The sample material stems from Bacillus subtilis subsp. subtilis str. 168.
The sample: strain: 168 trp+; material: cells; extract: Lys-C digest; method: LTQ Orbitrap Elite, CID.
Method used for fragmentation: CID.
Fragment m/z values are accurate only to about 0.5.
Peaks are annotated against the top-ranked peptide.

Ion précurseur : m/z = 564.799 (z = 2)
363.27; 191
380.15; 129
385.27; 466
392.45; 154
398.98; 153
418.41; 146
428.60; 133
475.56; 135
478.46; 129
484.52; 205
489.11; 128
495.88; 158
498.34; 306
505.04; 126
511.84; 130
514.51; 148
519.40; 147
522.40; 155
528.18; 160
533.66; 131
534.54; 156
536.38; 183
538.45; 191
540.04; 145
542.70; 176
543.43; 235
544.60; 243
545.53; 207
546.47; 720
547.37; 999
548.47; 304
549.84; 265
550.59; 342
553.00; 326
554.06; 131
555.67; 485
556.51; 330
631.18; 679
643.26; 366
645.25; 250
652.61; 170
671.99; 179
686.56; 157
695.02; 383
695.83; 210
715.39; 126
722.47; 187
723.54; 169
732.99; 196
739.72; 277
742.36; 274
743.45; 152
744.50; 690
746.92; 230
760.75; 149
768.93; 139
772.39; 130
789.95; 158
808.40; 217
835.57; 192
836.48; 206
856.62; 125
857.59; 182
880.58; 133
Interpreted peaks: y5 631.18, y6 +L 744.50, y7 +L 857.59, b3 +[Carbamyl]-DLL 385.27, b4 +L 498.34, b6 +FY 808.40, parent-H2O^2 555.67
Best match: [Carbamyl]-DLLLFYSSK
Chance of being right: 0.85
Not ruled out: anything else (prob. 0.15)
PTMs: carbamylation on the N-terminus; Cleavages seen: 4 of 8; Species: Bacillus subtilis; Neutral mass: 1127.583 Da; Order not shown by the fragments: D1-L2, F5-Y6, S7-K9